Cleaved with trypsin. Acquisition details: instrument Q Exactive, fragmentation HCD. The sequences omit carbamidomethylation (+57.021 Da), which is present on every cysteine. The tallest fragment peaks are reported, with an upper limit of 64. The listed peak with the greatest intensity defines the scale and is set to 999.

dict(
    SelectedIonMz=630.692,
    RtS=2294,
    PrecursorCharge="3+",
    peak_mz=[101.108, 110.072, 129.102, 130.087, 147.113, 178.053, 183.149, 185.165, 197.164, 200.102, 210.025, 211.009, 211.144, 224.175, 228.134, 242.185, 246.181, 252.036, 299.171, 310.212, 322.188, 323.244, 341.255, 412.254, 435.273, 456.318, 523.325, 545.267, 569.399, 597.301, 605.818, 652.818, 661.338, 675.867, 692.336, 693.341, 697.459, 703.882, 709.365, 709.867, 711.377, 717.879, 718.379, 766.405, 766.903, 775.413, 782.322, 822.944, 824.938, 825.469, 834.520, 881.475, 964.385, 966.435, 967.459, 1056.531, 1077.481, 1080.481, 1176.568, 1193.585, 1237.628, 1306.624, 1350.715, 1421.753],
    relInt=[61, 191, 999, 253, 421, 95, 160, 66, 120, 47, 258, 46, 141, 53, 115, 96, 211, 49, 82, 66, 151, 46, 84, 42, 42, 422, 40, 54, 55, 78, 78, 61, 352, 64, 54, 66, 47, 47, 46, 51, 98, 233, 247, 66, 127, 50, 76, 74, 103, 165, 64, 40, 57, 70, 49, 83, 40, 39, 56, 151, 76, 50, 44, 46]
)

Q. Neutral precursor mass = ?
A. By the relation M = (m/z − 1.00728) × 3, M is 1889.054 Da.

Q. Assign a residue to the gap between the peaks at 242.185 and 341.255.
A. A difference of 99.070 is observed; it matches valine (V), residue mass 99.068.

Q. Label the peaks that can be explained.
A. 147.113 -> y1 +K, 246.181 -> y2 +V, 456.318 -> y4 +PL, 569.399 -> y5 +I, 697.459 -> y6 +Q, 834.520 -> y7 +H, 1237.628 -> y10 +CNE, 1350.715 -> y11 +L, 675.867 -> y11++, 1421.753 -> y12 +A, 711.377 -> y12++, 775.413 -> y13++ +Q, 824.938 -> y14++ +V, 881.475 -> y15++ +L, 242.185 -> b2 +KL, 341.255 -> b3 +V, 1056.531 -> b9, 597.301 -> b10++ +H, 661.338 -> b11++ +Q, 717.879 -> b12++ +I, 766.405 -> b13++ +P, 822.944 -> b14++ +L, 129.102 -> y1-H2O, 130.087 -> y1-NH3, 766.903 -> y13-NH3++, 224.175 -> b2-H2O, 323.244 -> b3-H2O, 523.325 -> b5-NH3, 1176.568 -> b10-NH3, 652.818 -> b11-NH3++, 709.365 -> b12-NH3++, 101.108 -> a1, 183.149 -> int IP-CO, 200.102 -> int QA, 211.144 -> int IP, 228.134 -> int VQ, 299.171 -> int VQA, 310.212 -> int PLV, 412.254 -> int LVQA, 110.072 -> immonium H, 709.867 -> b12-NH3++ isotope, 718.379 -> b12++ isotope

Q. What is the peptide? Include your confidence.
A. KLVQALCNEHQIPLVK, probability 99%

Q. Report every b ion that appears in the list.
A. b2, b3, b9, b10, b11, b12, b13 and b14.